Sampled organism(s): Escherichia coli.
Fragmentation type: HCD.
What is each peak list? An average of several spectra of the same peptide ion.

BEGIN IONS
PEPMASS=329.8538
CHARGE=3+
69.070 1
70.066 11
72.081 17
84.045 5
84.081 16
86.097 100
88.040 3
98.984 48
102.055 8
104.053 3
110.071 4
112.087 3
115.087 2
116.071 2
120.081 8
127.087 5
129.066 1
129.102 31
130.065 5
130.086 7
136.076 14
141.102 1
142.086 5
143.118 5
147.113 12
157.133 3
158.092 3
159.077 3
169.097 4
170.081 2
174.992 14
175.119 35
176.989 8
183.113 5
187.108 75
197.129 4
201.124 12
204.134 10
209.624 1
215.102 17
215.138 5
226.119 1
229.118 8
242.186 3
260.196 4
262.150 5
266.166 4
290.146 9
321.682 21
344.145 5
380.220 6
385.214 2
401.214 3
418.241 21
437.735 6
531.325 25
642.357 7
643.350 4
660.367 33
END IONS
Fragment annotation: y1 (175.12) | y2 (290.15) | y3 (418.24) | y3++ (209.62) | y4 (531.33) | y4++ (266.17) | y5 (660.37) | y6++ (380.22) | y7++ (437.74) | b2 (229.12) | y1-NH3 (158.09) | y3-NH3 (401.21) | y5-H2O (642.36) | y5-H2O++ (321.68) | a2 (201.12) | int DV-CO (187.11) | int DV (215.10) | int IK (242.19) | int DVE (344.15) | imm(V) (72.08) | imm(E-H2O) (84.05) | imm(K-NH3) (84.08) | imm(L/I) (86.10) | imm(D) (88.04) | imm(E) (102.06) | imm(R-NH3) (112.09) | y5-H2O isotope (643.35)
Plausible peptides:
1. LDVEIKDR, probability 0.99
Mods: none
Share of listed intensity explained: 66%
From protein: 2,3-bisphosphoglycerate-independent phosphoglycerate mutase (gpmI, P37689)
Protein positions: 84-91
Residues whose order the peaks leave open: none